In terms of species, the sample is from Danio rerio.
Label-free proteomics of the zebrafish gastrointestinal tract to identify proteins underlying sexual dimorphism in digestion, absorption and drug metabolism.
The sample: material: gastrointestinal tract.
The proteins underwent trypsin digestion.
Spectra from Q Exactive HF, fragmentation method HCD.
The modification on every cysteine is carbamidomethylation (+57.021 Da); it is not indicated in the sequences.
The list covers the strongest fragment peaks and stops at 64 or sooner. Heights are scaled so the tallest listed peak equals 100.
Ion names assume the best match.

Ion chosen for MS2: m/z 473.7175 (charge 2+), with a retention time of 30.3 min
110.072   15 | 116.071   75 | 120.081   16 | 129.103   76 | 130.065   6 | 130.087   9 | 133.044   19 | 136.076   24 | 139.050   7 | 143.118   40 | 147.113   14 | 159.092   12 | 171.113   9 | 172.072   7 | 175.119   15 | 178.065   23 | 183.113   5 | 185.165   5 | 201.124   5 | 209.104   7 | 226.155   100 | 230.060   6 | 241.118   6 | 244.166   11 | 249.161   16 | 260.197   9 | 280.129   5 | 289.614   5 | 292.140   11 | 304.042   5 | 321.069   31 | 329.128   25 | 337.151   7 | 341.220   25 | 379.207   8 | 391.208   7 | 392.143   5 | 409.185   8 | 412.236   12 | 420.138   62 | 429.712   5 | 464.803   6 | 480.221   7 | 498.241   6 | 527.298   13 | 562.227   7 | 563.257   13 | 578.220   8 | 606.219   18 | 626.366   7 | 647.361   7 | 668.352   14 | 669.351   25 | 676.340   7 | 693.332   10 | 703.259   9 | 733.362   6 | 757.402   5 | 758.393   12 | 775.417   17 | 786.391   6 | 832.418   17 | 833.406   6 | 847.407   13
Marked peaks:
- 116.071: y1
- 244.166: y2
- 341.220: y3
- 527.298: y4
- 626.366: y5
- 786.391: y6
- 321.069: b2
- 420.138: b3
- 606.219: b4
- 703.259: b5
- 226.155: y2-H2O
- 133.044: a1
- 392.143: a3
- 578.220: a4
- 412.236: int WPK
- 159.092: immonium W
Best match: CCVWPKP
Conf.: 99%
Modified residues: only the fixed ones
Elemental formula: C42H63N11O10S2
Calculated mass: 945.4201 Da
Precursor error: +0.4 ppm
Explained intensity: 41%
Backbone bonds with an ion: 6 of 6
From protein: Chitinase, acidic.3 isoform X1 (chia.3, A0AC58GPZ0)
Taxon: Danio rerio